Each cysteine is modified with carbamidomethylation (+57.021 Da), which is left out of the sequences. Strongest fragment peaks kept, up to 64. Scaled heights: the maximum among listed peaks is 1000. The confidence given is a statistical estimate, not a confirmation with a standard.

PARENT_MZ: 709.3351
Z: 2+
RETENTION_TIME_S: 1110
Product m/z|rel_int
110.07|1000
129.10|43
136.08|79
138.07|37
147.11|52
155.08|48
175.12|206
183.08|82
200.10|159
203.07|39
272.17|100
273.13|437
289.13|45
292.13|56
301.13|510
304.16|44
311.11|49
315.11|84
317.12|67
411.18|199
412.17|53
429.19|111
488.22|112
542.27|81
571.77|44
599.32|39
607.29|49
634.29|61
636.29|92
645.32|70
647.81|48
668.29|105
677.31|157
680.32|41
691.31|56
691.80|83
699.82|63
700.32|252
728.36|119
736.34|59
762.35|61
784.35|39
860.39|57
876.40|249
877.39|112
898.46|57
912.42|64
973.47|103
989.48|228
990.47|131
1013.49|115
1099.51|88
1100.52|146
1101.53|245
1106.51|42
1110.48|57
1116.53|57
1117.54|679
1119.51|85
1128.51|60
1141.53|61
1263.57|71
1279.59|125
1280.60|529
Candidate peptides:
- HYQINQQW(ox)ER (90%)
Modified residues: oxidation on W8 | Chemical formula: C62H88N20O19 | Backbone bonds with an ion: 9 of 9 | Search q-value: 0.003 | From protein: Fibronectin (Fn1, P04937) | Residues: 59-68 | Protein's organism: Rattus norvegicus | Measured neutral mass: 1416.656 Da | Residues the ladder does not order: none
Annotation: y1 +R (175.12); y2 +E (304.16); y4 +QW(ox) (634.29); y5 +Q (762.35); y6 +N (876.40); y7 +I (989.48); y8 +Q (1117.54); y9 +Y (1280.60); b2 +HY (301.13); b3 +Q (429.19); b4 +I (542.27); b7 +NQQ (912.42); y3-H2O (488.22); y8-H2O (1099.51); y8-NH3 (1100.52); y9-NH3 (1263.57); b3-H2O (411.18); a2 (273.13); parent-H2O 2+ (700.32); YQ internal (292.13); immonium H (110.07); immonium Y (136.08)

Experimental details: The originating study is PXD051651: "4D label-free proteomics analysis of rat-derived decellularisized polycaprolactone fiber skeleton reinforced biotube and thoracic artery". organism=Rattus norvegicus. Sample conditions: material: decellularized polycaprolactone fiber reinforced biotube. For digestion, trypsin was used. Instrument and fragmentation method: Orbitrap Fusion, HCD.